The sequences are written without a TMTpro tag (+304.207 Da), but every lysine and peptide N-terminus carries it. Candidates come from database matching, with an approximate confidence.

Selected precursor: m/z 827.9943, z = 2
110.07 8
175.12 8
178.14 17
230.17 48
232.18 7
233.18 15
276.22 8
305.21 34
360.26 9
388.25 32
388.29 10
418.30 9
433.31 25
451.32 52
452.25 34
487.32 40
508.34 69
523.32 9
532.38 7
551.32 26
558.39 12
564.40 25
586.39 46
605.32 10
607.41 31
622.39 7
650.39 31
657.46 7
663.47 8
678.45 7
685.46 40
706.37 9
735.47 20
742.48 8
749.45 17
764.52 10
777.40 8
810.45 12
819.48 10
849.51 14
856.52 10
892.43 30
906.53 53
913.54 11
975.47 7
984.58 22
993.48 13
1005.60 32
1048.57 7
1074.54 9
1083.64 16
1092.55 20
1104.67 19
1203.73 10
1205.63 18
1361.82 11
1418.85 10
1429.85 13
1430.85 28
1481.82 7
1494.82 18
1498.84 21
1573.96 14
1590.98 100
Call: M[Oxidation]VVVGNGAVGK
Probability correct: 99%
Could also be: n/a
Elemental formula: C60[13C]14H129N15[15N]4O20S | Mass error: +0.4 ppm | Matched intensity: 54% | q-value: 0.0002 | From protein: Ras-related protein Rab-23 (Rab23, P35288) | Location: 12-22 | Taxon: Mus musculus | Residues the ladder does not order: none
Assigned peaks: y2 (508.34) | y7 (906.53) | y1 (451.32) | b3-64 (586.39) | b2-64 (487.32) | b4-64 (685.46) | intact tag (305.21) | b1 (452.25) | y8 (1005.60) | b3 (650.39) | y3 (607.41) | b2 (551.32) | y1-18 (433.31) | b8-64 (984.58) | y5 (735.47) | y9 (1104.67) | b4 (749.45) | b9-64 (1083.64) | y6 (849.51) | b7-64 (913.54) | y10 (1203.73) | p-17(2+) (819.48) | b6-64 (856.52) | a2 (523.32) | b5-64 (742.48) | y4 (678.45) | b8 (1048.57) | a3 (622.39)

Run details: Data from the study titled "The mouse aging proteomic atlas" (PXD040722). Origin (species): Mus musculus. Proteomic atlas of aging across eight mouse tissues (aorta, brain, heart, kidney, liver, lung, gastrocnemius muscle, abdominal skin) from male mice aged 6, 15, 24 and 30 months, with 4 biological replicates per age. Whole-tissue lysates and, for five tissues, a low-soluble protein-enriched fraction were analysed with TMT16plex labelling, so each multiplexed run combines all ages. Sample conditions: strain: C57BL/6J; genotype: wild type; mixed in run: ages 6, 15, 24 and 30 months. The digestion used trypsin. Mass spectrometer: Orbitrap Fusion Lumos.